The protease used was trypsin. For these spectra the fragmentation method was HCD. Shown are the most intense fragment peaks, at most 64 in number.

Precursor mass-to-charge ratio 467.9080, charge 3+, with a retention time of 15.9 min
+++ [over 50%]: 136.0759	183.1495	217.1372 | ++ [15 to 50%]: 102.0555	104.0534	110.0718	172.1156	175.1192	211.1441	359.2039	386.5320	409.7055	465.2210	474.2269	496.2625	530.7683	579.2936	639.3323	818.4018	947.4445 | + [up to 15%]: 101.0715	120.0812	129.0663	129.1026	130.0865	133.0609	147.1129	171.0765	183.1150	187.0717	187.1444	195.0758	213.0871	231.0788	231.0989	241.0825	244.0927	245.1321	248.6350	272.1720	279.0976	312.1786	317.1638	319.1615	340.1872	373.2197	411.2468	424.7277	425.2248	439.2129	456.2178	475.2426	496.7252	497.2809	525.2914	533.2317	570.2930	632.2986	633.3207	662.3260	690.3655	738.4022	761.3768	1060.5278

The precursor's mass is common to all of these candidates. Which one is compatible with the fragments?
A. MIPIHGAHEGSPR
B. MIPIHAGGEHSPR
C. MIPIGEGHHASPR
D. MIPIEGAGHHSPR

D, which is MIPIEGAGHHSPR.

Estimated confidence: 99%
Peak assignments:
a2	217.1372
IP-CO internal	183.1495
y9^2	474.2269
imm. H	110.0718
y9	947.4445
y9-H2O^2	465.2210
y1	175.1192
y11^2	579.2936
imm. M	104.0534
y11^3	386.5320
y4	496.2625
y3	359.2039
y10^2	530.7683
y8	818.4018
IP internal	211.1441
imm. E	102.0555
y8^2	409.7055
GA-CO internal	101.0715
y2	272.1720
b2	245.1321
y4^2	248.6350
y5	633.3207
PIE internal	340.1872
GA internal	129.0663
y5^2	317.1638
EG internal	187.0717
y10	1060.5278
y11-H2O^2	570.2930
y7	761.3768
Probable co-eluting peptide: EEYDQVNNVHR, charge 3, m/z 468.22; its peaks: y2 312.1786, y3 411.2468, y4 525.2914, y5 639.3323, y6 738.4022